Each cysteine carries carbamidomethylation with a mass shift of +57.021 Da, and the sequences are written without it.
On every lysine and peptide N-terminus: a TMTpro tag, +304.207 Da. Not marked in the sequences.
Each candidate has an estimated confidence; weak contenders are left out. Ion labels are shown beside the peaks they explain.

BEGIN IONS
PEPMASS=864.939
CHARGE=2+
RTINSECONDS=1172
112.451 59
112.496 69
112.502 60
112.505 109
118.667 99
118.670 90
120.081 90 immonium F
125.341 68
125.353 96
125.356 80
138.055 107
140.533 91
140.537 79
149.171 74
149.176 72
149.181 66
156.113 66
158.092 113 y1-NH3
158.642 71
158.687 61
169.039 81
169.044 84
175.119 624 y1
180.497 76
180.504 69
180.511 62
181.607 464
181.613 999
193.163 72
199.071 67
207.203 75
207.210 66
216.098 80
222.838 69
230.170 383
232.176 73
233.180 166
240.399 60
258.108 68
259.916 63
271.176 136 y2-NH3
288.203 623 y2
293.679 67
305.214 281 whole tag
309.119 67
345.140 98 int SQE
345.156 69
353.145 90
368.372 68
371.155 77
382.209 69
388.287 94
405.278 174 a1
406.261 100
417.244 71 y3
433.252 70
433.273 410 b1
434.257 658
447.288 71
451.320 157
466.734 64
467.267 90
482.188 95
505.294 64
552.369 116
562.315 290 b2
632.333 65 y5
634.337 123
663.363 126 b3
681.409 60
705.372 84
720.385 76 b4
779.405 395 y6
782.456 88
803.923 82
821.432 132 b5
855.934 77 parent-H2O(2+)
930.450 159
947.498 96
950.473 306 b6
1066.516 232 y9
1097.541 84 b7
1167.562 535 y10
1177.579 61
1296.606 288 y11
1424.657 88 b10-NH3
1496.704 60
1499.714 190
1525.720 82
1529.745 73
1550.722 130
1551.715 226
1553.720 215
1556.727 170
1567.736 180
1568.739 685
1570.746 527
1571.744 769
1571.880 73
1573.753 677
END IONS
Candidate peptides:
  QETGTEFSQELR, 99%
Formula: C67[13C]7H118N18[15N]2O27
Cleavages seen: 10 of 11
Organism: Homo sapiens
Precursor neutral mass: 1727.863 Da
Stretches of unproven order: S8-Q9

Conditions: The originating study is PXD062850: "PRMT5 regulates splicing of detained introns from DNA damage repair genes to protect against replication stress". This sample is of Homo sapiens origin. The sample: material: Merkel cell carcinoma cells. Protein digestion was performed with trypsin. Mass spectrometer: Orbitrap Eclipse. Fragmentation method: HCD.